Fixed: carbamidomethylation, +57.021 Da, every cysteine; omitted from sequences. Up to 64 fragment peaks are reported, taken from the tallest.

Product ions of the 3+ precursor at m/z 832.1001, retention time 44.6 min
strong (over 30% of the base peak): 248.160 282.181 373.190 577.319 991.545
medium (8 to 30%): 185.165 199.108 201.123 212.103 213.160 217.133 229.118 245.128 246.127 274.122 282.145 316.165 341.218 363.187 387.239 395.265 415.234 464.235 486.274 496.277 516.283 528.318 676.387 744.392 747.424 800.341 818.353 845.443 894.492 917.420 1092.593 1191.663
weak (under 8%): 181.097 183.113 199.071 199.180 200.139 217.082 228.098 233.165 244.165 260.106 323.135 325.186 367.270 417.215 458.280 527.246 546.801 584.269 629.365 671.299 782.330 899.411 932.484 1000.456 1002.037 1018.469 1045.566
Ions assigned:
181.097	internal PT-18
183.113	internal VT-18
185.165	a2
199.071	internal SE-18
199.108	internal PT
201.123	internal VT
213.160	b2
217.082	internal SE
217.133	internal PF-28
229.118	internal EV
245.128	internal PF
246.127	internal CI-28
248.160	y2
260.106	internal VC
274.122	internal CI
316.165	internal PFA
363.187	y3
373.190	b3
415.234	internal PFAV
417.215	internal TPFA
458.280	a4
464.235	y4
486.274	b4
496.277	y9^2
528.318	internal PFAVI
546.801	y10^2
577.319	y5
629.365	internal PFAVIT
676.387	y6
747.424	y7
894.492	y8
991.545	y9
1092.593	y10
1191.663	y11
Suggested sequence: LVCIPTTSGTGSEVTPFAVITDTK
Confidence: 99%
Modifications: only the fixed ones | Formula: C109H180N26O38S | Theoretical neutral mass: 2493.2673 Da | Error: +4.5 ppm | Cleavages seen: 13 of 23 | Residues the ladder does not order: L1-V2, P5-E13, T23-K24

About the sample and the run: The sample was digested using trypsin. Data were collected with HCD fragmentation on Q Exactive.